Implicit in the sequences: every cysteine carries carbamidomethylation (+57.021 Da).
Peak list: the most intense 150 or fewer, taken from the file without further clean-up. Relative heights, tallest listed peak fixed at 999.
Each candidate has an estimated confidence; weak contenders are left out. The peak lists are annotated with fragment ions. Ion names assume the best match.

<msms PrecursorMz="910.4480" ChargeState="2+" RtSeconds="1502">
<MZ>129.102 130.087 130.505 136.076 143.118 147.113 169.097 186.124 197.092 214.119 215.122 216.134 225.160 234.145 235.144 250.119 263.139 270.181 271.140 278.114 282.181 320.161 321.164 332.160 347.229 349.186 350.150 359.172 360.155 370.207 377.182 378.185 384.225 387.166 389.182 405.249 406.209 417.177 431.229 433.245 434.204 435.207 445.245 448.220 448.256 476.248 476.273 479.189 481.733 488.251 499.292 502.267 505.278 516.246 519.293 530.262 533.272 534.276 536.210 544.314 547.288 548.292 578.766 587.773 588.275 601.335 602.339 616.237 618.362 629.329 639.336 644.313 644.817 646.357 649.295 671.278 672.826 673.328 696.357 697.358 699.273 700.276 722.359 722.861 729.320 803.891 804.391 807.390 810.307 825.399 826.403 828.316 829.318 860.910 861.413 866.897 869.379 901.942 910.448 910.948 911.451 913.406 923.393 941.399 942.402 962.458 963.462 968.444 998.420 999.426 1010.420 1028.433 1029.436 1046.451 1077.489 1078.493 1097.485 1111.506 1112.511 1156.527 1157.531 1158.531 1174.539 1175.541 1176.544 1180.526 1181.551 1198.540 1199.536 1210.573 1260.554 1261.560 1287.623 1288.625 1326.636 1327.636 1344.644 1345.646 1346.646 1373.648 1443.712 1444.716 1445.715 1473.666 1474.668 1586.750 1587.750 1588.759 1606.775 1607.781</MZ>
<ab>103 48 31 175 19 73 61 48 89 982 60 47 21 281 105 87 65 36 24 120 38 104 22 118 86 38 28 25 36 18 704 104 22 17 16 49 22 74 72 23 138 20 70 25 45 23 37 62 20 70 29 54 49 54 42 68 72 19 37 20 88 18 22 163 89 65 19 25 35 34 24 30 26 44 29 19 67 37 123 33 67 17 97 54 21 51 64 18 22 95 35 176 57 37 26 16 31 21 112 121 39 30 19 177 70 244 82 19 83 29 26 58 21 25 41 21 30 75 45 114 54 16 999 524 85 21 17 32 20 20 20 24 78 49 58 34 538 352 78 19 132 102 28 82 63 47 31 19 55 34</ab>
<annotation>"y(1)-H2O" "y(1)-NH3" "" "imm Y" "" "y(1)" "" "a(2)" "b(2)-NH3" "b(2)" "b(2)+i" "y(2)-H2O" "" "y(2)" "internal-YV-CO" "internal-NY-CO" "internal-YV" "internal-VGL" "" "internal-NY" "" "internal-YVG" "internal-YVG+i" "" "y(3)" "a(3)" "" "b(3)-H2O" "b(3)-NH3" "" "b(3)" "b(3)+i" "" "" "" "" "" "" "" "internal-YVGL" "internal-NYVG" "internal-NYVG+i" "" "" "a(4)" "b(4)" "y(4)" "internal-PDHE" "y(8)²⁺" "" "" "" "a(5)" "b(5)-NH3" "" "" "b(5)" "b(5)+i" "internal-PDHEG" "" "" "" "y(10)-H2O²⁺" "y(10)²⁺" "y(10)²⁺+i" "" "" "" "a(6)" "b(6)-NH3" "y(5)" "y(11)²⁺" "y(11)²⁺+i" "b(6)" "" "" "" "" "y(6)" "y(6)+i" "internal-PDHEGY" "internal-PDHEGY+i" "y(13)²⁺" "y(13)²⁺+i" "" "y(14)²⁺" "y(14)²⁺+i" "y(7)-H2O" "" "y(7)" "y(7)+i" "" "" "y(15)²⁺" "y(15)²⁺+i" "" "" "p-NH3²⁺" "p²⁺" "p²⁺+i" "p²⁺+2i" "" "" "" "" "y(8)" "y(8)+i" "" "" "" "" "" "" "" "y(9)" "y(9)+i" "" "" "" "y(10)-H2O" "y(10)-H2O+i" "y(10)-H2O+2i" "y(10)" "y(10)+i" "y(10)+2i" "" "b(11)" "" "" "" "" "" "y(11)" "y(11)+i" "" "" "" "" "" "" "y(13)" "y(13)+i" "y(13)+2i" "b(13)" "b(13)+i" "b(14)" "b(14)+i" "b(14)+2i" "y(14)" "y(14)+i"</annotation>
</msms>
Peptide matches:
  VNYVGLPDHEGYEISK | high, 99%
Molecular formula: C82H122N20O27
Share of listed intensity explained: 70%
Bonds covered: 15 of 15
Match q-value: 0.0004
Source protein: Cys/Met metabolism pyridoxal-phosphate-dependent protein (Cthe_2799, A3DJ69)
Taxon: Acetivibrio thermocellus
Neutral mass: 1818.881 Da

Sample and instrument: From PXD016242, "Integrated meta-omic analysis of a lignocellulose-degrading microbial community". Cells separated from substrate by centrifugation, bead-beating lysis, SDS-PAGE with each lane cut into 16 slices, in-gel trypsin digestion, C18 desalting; nanoLC-MS/MS on Q Exactive, 90 min gradient, data-dependent top-10, label-free quantification. Conditions of this sample: organism: SEM1b microbial consortium (Ruminiclostridium thermocellum, Coprothermobacter proteolyticus, Methanothermobacter thermautotrophicus and others); material: cells from culture; medium: spruce cellulose medium; time: 38 h. Protease: trypsin. MS/MS on Q Exactive, fragmentation by HCD.